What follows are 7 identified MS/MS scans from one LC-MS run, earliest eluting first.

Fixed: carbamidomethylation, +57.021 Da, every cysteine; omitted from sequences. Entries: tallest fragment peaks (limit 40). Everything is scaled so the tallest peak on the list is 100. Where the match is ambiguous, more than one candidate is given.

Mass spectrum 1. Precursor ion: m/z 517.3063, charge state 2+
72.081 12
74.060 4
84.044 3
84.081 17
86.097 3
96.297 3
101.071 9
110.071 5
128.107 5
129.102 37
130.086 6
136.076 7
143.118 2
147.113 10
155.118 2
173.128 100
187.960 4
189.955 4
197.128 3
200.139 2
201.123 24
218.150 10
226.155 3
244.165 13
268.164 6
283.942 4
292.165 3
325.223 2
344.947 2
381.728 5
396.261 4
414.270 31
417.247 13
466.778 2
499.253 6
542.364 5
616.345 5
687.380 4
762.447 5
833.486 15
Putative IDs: {"TVAGYKPVAK": 0.99}
Modified residues: none | Share of listed intensity explained: 85% | Protein: ATP-dependent dethiobiotin synthetase BioD 2 (bioD2, P0A6F0)
Marked peaks: 147.113 -> y1 | 218.150 -> y2 | 414.270 -> y4 | 542.364 -> y5 | 762.447 -> y7 | 381.728 -> y7^2+ | 833.486 -> y8 | 417.247 -> y8^2+ | 466.778 -> y9^2+ | 201.123 -> b2 | 129.102 -> y1-H2O | 130.086 -> y1-NH3 | 200.139 -> y2-H2O | 396.261 -> y4-H2O | 74.060 -> a1 | 173.128 -> a2 | 244.165 -> a3 | 197.128 -> internal PV | 226.155 -> internal KP | 268.164 -> internal PVA | 292.165 -> internal YK | 325.223 -> internal KPV | 72.081 -> Imm-V | 84.081 -> Imm-K-NH3 | 136.076 -> Imm-Y

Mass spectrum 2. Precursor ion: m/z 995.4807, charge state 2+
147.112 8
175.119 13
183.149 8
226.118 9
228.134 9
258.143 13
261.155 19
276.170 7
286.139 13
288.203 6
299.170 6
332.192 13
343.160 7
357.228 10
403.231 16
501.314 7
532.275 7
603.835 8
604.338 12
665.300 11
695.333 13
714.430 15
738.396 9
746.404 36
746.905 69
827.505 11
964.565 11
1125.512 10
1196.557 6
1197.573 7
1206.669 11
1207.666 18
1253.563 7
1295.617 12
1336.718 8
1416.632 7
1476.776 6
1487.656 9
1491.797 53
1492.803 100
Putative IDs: {"KFVQAYQSDEVYEAANK": 0.99}
Modified residues: none | Share of listed intensity explained: 24% | Protein: D-methionine-binding lipoprotein MetQ (metQ, Q8X8V9)
Marked peaks: 147.112 -> y1 | 261.155 -> y2 | 332.192 -> y3 | 403.231 -> y4 | 532.275 -> y5 | 695.333 -> y6 | 1125.512 -> y10 | 1253.563 -> y11 | 1416.632 -> y12 | 1487.656 -> y13 | 276.170 -> b2 | 1196.557 -> b10 | 1295.617 -> b11 | 357.228 -> b3-H2O | 299.170 -> internal VQA

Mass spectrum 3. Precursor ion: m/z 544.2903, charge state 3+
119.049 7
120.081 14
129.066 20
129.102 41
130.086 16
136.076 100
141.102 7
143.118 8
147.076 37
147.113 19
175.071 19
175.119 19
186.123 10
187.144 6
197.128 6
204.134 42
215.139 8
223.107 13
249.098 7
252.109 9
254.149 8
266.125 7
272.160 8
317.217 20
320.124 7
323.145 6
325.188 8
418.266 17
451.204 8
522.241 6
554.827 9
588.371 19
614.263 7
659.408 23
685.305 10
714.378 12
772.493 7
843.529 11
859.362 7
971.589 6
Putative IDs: {"SSYANHQALAGLTLGK": 0.99}
Modified residues: none | Share of listed intensity explained: 81% | Protein: NADPH-dependent 7-cyano-7-deazaguanine reductase (queF, Q8X6S9)
Marked peaks: 147.113 -> y1 | 204.134 -> y2 | 317.217 -> y3 | 418.266 -> y4 | 588.371 -> y6 | 659.408 -> y7 | 772.493 -> y8 | 843.529 -> y9 | 971.589 -> y10 | 554.827 -> y11^2+ | 175.071 -> b2 | 859.362 -> b8 | 129.102 -> y1-H2O | 130.086 -> y1-NH3 | 186.123 -> y2-H2O | 320.124 -> b3-H2O | 147.076 -> a2 | 129.066 -> internal AG | 187.144 -> internal LT-CO | 197.128 -> internal LT-H2O | 215.139 -> internal LT | 252.109 -> internal NH | 254.149 -> internal GLT-H2O | 266.125 -> internal HQ | 272.160 -> internal GLT | 323.145 -> internal ANH | 451.204 -> internal ANHQ | 136.076 -> Imm-Y

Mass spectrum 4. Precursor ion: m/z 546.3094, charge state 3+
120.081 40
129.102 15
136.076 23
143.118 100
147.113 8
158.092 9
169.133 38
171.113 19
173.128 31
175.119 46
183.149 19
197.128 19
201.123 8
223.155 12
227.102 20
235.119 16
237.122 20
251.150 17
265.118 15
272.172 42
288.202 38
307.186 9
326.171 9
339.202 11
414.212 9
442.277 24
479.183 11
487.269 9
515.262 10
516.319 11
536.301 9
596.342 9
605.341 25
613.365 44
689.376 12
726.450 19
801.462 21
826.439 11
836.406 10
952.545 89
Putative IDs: {"GLTYLHPEIPVEIR": 0.99}
Modified residues: none | Share of listed intensity explained: 66% | Protein: Glycogen debranching enzyme (glgX, Q8X6X8)
Marked peaks: 175.119 -> y1 | 288.202 -> y2 | 613.365 -> y5 | 307.186 -> y5^2+ | 726.450 -> y6 | 952.545 -> y8 | 171.113 -> b2 | 158.092 -> y1-NH3 | 596.342 -> y5-NH3 | 536.301 -> y9-H2O^2+ | 143.118 -> a2 | 169.133 -> internal PV-CO | 197.128 -> internal PV | 223.155 -> internal LH-CO | 227.102 -> internal PE | 235.119 -> internal HP | 237.122 -> internal TY-CO | 251.150 -> internal LH | 265.118 -> internal TY | 326.171 -> internal PVE | 414.212 -> internal YLH | 515.262 -> internal TYLH | 136.076 -> Imm-Y

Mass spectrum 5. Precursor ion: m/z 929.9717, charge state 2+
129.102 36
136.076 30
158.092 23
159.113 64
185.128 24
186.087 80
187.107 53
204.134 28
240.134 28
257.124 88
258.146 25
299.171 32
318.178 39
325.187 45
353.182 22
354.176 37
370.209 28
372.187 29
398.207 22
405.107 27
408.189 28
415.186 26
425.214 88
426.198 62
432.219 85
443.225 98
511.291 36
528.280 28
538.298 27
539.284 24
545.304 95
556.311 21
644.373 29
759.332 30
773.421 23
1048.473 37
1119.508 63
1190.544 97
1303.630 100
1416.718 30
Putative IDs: {"SVANAIIAACDEVLNNGK": 0.99}
Modified residues: only the fixed ones | Share of listed intensity explained: 87% | Protein: Aspartate ammonia-lyase (aspA, Q8XDS0)
Marked peaks: 204.134 -> y2 | 318.178 -> y3 | 432.219 -> y4 | 545.304 -> y5 | 644.373 -> y6 | 773.421 -> y7 | 1048.473 -> y9 | 1119.508 -> y10 | 1190.544 -> y11 | 1303.630 -> y12 | 1416.718 -> y13 | 187.107 -> b2 | 258.146 -> b3 | 372.187 -> b4 | 443.225 -> b5 | 556.311 -> b6 | 129.102 -> y1-H2O | 528.280 -> y5-NH3 | 240.134 -> b3-H2O | 354.176 -> b4-H2O | 425.214 -> b5-H2O | 426.198 -> b5-NH3 | 538.298 -> b6-H2O | 539.284 -> b6-NH3 | 159.113 -> a2 | 158.092 -> internal AN-CO | 185.128 -> internal AI | 186.087 -> internal AN | 257.124 -> internal ANA | 299.171 -> internal NAI | 370.209 -> internal ANAI | 405.107 -> internal CDE

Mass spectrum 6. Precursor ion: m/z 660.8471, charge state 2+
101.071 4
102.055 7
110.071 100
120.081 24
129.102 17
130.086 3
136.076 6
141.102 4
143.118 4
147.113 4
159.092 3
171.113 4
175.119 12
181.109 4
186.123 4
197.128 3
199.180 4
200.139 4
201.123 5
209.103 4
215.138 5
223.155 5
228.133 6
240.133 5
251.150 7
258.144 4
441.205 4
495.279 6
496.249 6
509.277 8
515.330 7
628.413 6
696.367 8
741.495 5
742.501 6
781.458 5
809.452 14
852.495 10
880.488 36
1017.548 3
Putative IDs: {"[Gln->pyro-Glu]-QRLDSLLAHLGD": 0.90}
Modified residues: cyclisation to pyroglutamate on the N-terminus | Share of listed intensity explained: 61% | Protein: UPF0502 protein YceH (yceH, Q8X8M9)
Marked peaks: 441.205 -> y4 | 496.249 -> b4 | 696.367 -> b6 | 809.452 -> b7 | 880.488 -> b8 | 1017.548 -> b9 | 509.277 -> b9^2+ | 781.458 -> a7 | 852.495 -> a8 | 143.118 -> internal LG-CO | 171.113 -> internal LG | 181.109 -> internal AH-CO | 201.123 -> internal SL | 209.103 -> internal AH | 223.155 -> internal HL-CO | 251.150 -> internal HL | 101.071 -> Imm-Q | 110.071 -> Imm-H

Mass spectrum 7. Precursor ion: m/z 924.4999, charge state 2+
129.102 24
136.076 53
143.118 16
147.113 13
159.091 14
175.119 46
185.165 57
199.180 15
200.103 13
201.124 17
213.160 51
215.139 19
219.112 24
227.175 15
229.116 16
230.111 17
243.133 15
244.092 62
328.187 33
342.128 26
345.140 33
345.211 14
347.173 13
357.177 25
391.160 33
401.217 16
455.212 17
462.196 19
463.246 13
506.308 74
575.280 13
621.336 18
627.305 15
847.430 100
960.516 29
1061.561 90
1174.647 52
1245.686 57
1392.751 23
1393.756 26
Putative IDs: {"VLDQFAITLPEDLFAR": 0.99}
Modified residues: none | Share of listed intensity explained: 76% | Protein: Flavin prenyltransferase UbiX (ubiX, P0AG04)
Marked peaks: 175.119 -> y1 | 506.308 -> y4 | 621.336 -> y5 | 847.430 -> y7 | 960.516 -> y8 | 1061.561 -> y9 | 1174.647 -> y10 | 1245.686 -> y11 | 1392.751 -> y12 | 213.160 -> b2 | 328.187 -> b3 | 185.165 -> a2 | 201.124 -> internal LD-CO | 215.139 -> internal IT | 219.112 -> internal FA | 229.116 -> internal LD | 244.092 -> internal DQ | 342.128 -> internal PED | 347.173 -> internal QFA | 357.177 -> internal LDQ | 391.160 -> internal DQF | 455.212 -> internal LPED | 462.196 -> internal DQFA | 1393.756 -> y12 isotope

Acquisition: Taxon: Escherichia coli. Cleavage enzyme: trypsin. Mass spectrometer Q Exactive, fragmentation HCD.